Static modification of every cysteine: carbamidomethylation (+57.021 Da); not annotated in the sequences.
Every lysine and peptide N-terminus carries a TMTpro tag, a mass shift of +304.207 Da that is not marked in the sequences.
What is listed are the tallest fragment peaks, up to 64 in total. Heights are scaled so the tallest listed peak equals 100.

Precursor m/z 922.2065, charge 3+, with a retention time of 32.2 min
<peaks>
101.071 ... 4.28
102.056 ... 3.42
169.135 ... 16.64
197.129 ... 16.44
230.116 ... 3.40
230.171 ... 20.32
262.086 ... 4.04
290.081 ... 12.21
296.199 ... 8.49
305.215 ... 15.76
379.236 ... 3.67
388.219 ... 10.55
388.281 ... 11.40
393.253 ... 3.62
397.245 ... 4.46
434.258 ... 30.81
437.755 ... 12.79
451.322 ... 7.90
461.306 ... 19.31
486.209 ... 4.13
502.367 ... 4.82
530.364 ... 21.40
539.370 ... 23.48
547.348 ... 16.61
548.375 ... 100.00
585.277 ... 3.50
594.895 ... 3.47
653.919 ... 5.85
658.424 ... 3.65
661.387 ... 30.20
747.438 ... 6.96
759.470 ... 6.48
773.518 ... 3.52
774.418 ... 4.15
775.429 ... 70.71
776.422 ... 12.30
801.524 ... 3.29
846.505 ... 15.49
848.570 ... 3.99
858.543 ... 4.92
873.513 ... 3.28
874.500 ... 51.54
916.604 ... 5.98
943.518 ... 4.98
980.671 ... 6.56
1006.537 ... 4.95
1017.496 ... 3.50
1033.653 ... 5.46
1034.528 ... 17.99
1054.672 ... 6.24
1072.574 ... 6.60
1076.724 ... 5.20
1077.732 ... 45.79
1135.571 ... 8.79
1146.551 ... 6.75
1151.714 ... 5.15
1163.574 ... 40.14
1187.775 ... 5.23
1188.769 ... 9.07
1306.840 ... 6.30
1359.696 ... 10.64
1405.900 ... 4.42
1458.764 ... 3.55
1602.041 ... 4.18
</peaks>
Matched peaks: 451.32 (y1), 548.38 (y2), 980.67 (y3), 1077.73 (y4), 539.37 (y4(2+)), 1306.84 (y6), 653.92 (y6(2+)), 1405.90 (y7), 1602.04 (y9), 801.52 (y9(2+)), 434.26 (b1), 547.35 (b2), 661.39 (b3), 775.43 (b4), 874.50 (b5), 1034.53 (b6), 1163.57 (b7), 1359.70 (b9), 1458.76 (b10), 530.36 (y2-18), 1188.77 (y5-17), 1017.50 (b6-17), 1146.55 (b7-17), 747.44 (a4), 846.51 (a5), 1006.54 (a6), 1135.57 (a7), 169.14 (int(PV-28)), 197.13 (int(PV)), 230.12 (int(TQ)), 262.09 (int(CE-28)), 290.08 (int(CE)), 296.20 (int(PVV)), 397.25 (int(PVVT)), 658.42 (int(QPK)), 759.47 (int(TQPK)), 101.07 (immonium Q), 102.06 (immonium E), 305.22 (whole tag)
Plausible peptides:
1) ELNNVCEPVVTQPKPK | 99%
Chemical formula: C104[13C]21H209N25[15N]6O35S
Error: +7.3 ppm
Bond coverage: 13 of 15
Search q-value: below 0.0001
Neutral mass: 2763.598 Da

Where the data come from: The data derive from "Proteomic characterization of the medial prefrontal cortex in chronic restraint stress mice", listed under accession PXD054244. Material from Mus musculus was analysed. Recorded for this sample: material: medial prefrontal cortex. Enzymatic digestion was performed using trypsin. The measurements were made on Orbitrap Fusion Lumos.